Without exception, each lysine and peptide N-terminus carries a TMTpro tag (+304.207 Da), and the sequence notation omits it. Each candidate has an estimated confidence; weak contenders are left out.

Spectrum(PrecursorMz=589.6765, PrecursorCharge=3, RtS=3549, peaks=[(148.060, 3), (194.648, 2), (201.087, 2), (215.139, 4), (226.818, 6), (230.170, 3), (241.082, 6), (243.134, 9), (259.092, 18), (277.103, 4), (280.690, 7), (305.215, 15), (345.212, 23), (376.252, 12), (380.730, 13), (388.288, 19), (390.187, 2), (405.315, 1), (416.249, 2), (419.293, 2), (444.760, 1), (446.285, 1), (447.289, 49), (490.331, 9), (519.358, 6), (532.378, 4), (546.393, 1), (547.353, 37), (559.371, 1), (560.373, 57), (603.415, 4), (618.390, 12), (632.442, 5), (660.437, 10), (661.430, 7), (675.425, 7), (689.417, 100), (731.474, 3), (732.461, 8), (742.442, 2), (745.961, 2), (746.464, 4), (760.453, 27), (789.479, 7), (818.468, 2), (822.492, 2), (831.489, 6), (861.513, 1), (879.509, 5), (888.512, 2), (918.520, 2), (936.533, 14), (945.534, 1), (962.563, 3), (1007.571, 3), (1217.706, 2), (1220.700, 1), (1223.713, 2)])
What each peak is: 148.060 [y1 +E], 277.103 [y2 +E], 390.187 [y3 +I], 822.492 [y4 +K], 879.509 [y5 +G], 936.533 [y6 +G], 1007.571 [y7 +A], 376.252 [b1 +A], 447.289 [b2 +A], 560.373 [b3 +I], 689.417 [b4 +E], 760.453 [b5 +A], 831.489 [b6 +A], 888.512 [b7 +G], 945.534 [b8 +G], 745.961 [b10^2 +KI], 259.092 [y2-H2O], 918.520 [y6-H2O], 742.442 [b5-H2O], 419.293 [a2], 532.378 [a3], 732.461 [a5], 201.087 [int(EA)], 215.139 [int(IE-CO)], 243.134 [int(IE)], 490.331 [int(GK)], 546.393 [int(KI)], 547.353 [int(GGK)], 603.415 [int(GKI)], 618.390 [int(AGGK)], 660.437 [int(GGKI)], 305.215 [cleaved tag]
Candidates, best first:
- AAIEAAGGKIEE, 99%
Elemental formula: C65[13C]14H133N15[15N]4O25
Precursor mass error: +0.3 ppm
Bond coverage: 11 of 11
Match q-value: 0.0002
Measured neutral mass: 1766.008 Da
Order not shown by the fragments: none

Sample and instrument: Proteins were proteolysed with trypsin. Data acquired on Orbitrap Fusion Lumos.